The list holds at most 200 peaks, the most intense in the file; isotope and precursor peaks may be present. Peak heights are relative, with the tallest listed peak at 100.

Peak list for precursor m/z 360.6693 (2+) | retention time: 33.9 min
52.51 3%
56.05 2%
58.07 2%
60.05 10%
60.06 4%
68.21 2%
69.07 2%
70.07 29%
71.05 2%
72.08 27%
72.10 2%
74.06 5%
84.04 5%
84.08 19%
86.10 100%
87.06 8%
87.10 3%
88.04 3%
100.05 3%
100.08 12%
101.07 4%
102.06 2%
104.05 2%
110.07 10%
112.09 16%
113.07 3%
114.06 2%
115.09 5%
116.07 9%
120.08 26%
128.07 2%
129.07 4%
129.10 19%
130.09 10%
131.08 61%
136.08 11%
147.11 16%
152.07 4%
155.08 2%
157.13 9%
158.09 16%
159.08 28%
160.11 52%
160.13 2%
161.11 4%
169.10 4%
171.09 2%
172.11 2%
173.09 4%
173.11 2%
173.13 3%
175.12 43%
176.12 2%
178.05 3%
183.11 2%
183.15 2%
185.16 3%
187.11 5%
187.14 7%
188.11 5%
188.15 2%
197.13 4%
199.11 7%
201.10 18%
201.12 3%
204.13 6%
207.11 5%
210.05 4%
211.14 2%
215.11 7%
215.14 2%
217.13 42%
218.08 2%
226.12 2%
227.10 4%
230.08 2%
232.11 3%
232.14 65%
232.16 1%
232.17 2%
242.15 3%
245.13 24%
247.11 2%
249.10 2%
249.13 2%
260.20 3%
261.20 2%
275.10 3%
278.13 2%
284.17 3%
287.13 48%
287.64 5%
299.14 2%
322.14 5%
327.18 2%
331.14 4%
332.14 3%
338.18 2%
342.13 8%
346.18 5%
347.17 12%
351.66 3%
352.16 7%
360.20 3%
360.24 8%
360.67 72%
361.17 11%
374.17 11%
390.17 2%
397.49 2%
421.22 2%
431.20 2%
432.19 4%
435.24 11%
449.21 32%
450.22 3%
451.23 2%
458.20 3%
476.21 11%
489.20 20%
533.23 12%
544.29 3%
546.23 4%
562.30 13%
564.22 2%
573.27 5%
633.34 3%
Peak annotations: y1 (175.12), y2 (232.14), y3 (347.17), b2 (173.09), b3 (287.13), b4 (374.17), b5 (489.20), y1-17 (158.09), y2-17 (215.11), b2-18 (155.08), a1 (74.06), parent-18^2 (351.66), parent^2 (360.67), imm S (60.05), imm N (87.06), imm D (88.04), imm R-17 (112.09), y1 isotope (176.12), parent^2 isotope (361.17)
Likeliest peptide: TANSDGR
ID confidence: 0.90
Elemental formula: C26H45N11O13
Calculated monoisotopic mass: 719.3198 Da
Precursor mass error: +5.8 ppm
Matched intensity: 29%
Backbone bonds with an ion: 5 of 6
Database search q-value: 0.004
Measured neutral mass: 719.324 Da
Peptide ends: one end was not made by the enzyme
Residues the ladder does not order: T1-A2

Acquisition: Organisms in this study: Caenorhabditis elegans and Homo sapiens. Digestion was done with trypsin. Fragmentation: HCD; instrument: Q Exactive HF.